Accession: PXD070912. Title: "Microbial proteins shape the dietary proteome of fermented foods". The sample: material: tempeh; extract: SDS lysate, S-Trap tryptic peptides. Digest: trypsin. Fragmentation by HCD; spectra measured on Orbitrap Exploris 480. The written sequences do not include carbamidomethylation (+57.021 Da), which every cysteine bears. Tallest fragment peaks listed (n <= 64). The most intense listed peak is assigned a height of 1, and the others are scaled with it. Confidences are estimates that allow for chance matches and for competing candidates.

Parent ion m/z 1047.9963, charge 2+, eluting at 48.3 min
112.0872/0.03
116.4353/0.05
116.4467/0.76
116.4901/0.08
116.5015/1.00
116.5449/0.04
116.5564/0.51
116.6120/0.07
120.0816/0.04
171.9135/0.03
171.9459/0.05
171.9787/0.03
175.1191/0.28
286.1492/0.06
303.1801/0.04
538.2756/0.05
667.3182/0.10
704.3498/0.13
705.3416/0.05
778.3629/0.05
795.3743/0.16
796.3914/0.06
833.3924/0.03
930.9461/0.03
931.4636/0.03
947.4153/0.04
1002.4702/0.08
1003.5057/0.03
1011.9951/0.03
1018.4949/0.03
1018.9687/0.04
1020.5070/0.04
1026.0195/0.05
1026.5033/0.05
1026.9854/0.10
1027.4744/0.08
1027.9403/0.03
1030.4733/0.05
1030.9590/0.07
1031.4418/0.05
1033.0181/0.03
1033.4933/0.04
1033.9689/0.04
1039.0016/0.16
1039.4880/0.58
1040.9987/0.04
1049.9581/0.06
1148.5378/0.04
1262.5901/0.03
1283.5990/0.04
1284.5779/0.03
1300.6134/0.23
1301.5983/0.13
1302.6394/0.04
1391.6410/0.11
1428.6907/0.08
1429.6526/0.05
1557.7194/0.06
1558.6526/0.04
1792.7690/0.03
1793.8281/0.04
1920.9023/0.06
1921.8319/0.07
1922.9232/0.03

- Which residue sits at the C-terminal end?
  R = arginine.

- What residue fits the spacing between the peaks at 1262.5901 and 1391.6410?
  The distance between the peaks is 129.0509, which fits the residue mass of glutamate (E), 129.0426.

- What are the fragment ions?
  y1 +R 175.1191
y2 +Q 303.1801
y5 +CQI 704.3498
y6 +E 833.3924
y10 1300.6134
y11 +Q 1428.6907
y12 +E 1557.7194
y14++ +FR 930.9461
b4 538.2756
b5 +E 667.3182
b6 +Q 795.3743
b8 +PQ 1020.5070
b9 +Q 1148.5378
b10 +N 1262.5901
b11 +E 1391.6410
b15 1920.9023
y2-NH3 286.1492
y10-NH3 1283.5990
b6-NH3 778.3629
b8-H2O 1002.4702
prec-H2O++ 1039.0016
prec-NH3++ 1039.4880
imm R-NH3 112.0872
imm F 120.0816

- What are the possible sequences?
  FSFREQPQQNECQIQR
Certainty: 99%

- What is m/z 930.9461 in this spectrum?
  Peak m/z 930.9461 -> y14++: the last 14 residues (FREQPQQNECQIQR), charge 2+.

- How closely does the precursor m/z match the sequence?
  The m/z should be 1047.9923 in theory, so the error is +3.8 ppm.

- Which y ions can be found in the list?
  y1, y2, y5, y6, y10, y11, y12 and y14.

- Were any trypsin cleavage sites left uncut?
  1 skipped, after R4.